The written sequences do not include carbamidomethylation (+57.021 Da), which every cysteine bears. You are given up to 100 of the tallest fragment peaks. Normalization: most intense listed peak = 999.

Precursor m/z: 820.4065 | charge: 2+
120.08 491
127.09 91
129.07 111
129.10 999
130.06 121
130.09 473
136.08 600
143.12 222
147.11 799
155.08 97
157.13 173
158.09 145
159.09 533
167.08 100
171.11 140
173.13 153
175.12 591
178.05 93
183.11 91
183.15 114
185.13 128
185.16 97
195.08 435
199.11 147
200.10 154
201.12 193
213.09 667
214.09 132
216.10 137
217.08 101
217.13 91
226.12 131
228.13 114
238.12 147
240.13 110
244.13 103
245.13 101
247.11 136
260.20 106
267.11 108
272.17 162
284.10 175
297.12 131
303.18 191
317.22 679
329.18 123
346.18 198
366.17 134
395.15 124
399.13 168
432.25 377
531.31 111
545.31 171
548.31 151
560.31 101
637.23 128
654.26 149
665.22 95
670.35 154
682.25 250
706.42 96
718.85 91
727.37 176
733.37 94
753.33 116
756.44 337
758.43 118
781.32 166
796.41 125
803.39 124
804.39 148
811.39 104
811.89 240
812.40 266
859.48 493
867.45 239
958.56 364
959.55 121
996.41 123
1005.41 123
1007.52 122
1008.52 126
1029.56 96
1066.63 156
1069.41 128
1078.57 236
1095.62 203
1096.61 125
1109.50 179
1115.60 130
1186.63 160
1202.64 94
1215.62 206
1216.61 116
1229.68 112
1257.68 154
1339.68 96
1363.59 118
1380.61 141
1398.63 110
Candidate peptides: {"WNDEHVTNLVDGIK": "confident"}
Modifications: none | Cleavages seen: 12 of 13 | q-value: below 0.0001 | Taxon: Phaeodactylum tricornutum | Measured neutral mass: 1638.798 Da
Ion assignments:
mz,ion
129.10,y1-H2O
147.11,y1
317.22,y3
159.09,imm W
859.48,y8
130.09,y1-NH3
432.25,y4
958.56,y9
812.40,p-NH3(2+)+i
682.25,b5
811.89,p-NH3(2+)
1095.62,y10
1109.50,b9
727.37,y13(2+)
284.10,b2-NH3
399.13,b3-NH3
781.32,b6
670.35,y12(2+)
548.31,y10(2+)
654.26,a5
1380.61,b12
366.17,internal EHV
329.18,internal TNL
996.41,b8
1363.59,b12-NH3
758.43,y7
753.33,a6
531.31,y5
260.20,y2
811.39,p-H2O(2+)
1339.68,y12
665.22,b5-NH3
718.85,y13-NH3(2+)

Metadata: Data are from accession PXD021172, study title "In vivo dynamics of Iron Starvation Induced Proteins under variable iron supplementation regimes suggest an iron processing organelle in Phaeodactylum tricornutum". Species: Phaeodactylum tricornutum. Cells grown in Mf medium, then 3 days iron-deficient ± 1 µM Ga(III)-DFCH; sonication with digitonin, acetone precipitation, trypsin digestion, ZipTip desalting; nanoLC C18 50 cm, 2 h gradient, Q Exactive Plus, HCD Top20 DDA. Sample conditions: material: cells. The digestion used trypsin. Measurements were performed with Q Exactive Plus as the instrument.